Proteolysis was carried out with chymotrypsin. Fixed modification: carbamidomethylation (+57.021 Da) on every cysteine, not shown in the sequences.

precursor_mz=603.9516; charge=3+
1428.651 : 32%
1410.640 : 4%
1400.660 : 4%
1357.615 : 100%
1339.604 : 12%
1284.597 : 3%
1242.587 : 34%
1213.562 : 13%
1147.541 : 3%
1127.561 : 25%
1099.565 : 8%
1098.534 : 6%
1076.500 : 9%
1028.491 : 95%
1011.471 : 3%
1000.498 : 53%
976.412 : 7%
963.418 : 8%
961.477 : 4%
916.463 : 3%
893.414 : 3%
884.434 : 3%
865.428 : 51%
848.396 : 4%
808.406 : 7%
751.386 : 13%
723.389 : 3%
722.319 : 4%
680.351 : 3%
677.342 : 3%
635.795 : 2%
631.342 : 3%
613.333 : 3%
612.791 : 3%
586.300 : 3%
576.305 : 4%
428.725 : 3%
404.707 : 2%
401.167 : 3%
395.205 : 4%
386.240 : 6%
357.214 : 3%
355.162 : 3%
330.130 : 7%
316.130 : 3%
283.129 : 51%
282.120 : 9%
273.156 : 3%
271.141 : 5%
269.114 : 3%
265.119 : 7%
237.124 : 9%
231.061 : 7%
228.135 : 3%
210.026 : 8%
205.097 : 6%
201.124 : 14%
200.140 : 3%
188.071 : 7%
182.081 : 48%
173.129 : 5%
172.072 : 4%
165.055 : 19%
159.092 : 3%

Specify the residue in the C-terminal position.
Y, tyrosine.

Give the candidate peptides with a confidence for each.
SGHLREAGGYVDDAVTY, probability 99%

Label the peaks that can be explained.
mz,ion
182.08,y1
283.13,y2
282.12,b3
395.21,b4
680.35,b6
751.39,b7
808.41,b8
404.71,b8++
865.43,b9
1028.49,b10
1127.56,b11
1242.59,b12
1357.62,b13
1428.65,b14
265.12,y2-H2O
848.40,b9-NH3
1011.47,b10-NH3
612.79,b12-H2O++
1339.60,b13-H2O
1410.64,b14-H2O
723.39,a7
1000.50,a10
1099.57,a11
1400.66,a14
173.13,VT-CO internal
201.12,VT internal
231.06,DD internal
330.13,VDD internal
401.17,VDDA internal